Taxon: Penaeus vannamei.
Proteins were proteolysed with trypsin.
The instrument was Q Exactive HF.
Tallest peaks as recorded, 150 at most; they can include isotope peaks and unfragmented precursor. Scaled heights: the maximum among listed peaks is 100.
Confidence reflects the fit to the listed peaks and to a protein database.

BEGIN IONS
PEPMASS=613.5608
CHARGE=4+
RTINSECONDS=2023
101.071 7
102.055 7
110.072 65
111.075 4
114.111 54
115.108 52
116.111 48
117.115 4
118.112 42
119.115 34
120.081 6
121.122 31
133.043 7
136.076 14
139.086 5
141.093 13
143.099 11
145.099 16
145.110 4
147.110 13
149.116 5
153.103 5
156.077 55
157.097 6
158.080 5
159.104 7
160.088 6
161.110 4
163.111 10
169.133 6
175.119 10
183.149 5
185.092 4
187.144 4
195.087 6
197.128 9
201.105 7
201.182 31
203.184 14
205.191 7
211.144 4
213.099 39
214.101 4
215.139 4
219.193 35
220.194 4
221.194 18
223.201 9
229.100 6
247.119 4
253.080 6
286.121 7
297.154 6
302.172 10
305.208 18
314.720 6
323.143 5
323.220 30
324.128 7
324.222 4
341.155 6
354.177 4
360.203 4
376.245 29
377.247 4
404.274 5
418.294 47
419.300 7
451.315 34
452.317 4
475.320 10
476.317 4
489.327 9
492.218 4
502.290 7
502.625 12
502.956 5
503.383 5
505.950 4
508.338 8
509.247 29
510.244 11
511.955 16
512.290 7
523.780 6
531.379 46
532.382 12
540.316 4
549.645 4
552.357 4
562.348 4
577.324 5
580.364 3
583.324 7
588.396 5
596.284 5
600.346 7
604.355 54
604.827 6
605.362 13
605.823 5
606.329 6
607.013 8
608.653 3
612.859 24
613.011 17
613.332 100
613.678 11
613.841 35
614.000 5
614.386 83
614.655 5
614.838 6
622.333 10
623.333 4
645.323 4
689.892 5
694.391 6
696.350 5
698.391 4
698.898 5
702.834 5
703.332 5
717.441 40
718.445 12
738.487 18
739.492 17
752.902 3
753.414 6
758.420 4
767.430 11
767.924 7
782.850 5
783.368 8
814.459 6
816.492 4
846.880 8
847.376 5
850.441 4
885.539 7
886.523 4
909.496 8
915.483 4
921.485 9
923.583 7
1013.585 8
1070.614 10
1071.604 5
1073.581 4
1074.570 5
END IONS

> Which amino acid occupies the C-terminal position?
K, lysine.

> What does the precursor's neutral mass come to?
2450.214 Da, calculated as (m/z − 1.00728) × 4.

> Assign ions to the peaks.
y1 +K[iTRAQ8plex] (451.32) | y2 +E (580.36) | y5 +SQN (909.50) | y6^2+ +H (523.78) | y9^2+ +DGA (645.32) | y10^2+ +D (702.83) | y11^2+ +C[Carbamidomethyl] (782.85) | y13^2+ +GA (846.88) | b1 +[iTRAQ8plex]-L (418.29) | b2 +L (531.38) | b5 +PMG (816.49) | y2-H2O (562.35) | a2 (503.38) | internal PMG (286.12) | imm. Q (101.07) | imm. E (102.06) | imm. H (110.07) | imm. C(cam) (133.04) | reporter ion (114.11) | reporter ion (115.11) | reporter ion (116.11) | reporter ion (117.12) | reporter ion (118.11) | reporter ion (119.12) | reporter ion (121.12) | imm. H iso1 (111.08) | b1 iso1 (419.30) | y1 iso1 (452.32) | b2 iso1 (532.38) | y10^2+ iso1 (703.33) | y13^2+ iso1 (847.38)

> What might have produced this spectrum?
[iTRAQ8plex]-LLPMGAC[Carbamidomethyl]DDGAHSQNEK[iTRAQ8plex]
Certainty: 0.99

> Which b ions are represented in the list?
b1, b2 and b5.